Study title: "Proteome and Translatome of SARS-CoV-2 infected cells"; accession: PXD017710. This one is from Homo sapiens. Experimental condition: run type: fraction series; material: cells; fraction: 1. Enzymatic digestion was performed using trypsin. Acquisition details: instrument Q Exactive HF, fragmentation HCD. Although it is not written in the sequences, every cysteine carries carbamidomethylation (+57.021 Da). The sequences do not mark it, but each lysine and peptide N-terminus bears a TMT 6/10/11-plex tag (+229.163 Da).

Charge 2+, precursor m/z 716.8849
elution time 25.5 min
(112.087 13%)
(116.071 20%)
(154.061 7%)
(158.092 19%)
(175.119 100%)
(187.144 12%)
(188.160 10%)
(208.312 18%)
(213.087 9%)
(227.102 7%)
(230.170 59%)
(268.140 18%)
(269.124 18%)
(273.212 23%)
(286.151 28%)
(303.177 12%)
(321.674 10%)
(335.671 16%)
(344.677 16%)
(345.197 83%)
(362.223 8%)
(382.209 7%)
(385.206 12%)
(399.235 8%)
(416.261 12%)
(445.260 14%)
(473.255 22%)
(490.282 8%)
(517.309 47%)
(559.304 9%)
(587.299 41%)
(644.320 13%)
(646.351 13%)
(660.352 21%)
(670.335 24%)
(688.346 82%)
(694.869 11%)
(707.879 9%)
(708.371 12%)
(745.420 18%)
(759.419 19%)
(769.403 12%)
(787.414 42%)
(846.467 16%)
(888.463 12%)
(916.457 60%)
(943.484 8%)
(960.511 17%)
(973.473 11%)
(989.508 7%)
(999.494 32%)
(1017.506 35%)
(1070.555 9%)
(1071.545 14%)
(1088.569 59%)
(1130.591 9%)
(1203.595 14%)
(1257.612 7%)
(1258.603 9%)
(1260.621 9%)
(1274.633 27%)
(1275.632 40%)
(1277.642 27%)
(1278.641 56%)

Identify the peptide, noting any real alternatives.
DQNTVETLQR
Certainty: very strong, 99%

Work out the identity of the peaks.
175.12: y_1, 303.18: y_2, 416.26: y_3, 517.31: y_4, 646.35: y_5, 745.42: y_6, 846.47: y_7, 960.51: y_8, 1088.57: y_9, 345.20: b_1, 473.26: b_2, 587.30: b_3, 688.35: b_4, 787.41: b_5, 916.46: b_6, 1017.51: b_7, 1130.59: b_8, 158.09: y_1-NH3, 286.15: y_2-NH3, 399.24: y_3-NH3, 943.48: y_8-NH3, 1070.56: y_9-H2O, 1071.55: y_9-NH3, 670.34: b_4-H2O, 769.40: b_5-H2O, 999.49: b_7-H2O, 445.26: a_2, 559.30: a_3, 660.35: a_4, 759.42: a_5, 888.46: a_6, 989.51: a_7, 707.88: precursor-H2O 2+, 708.37: precursor-NH3 2+, 112.09: immonium R-NH3, 230.17: whole tag

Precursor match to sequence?
Calculated m/z 716.8833 implies an error of +2.2 ppm.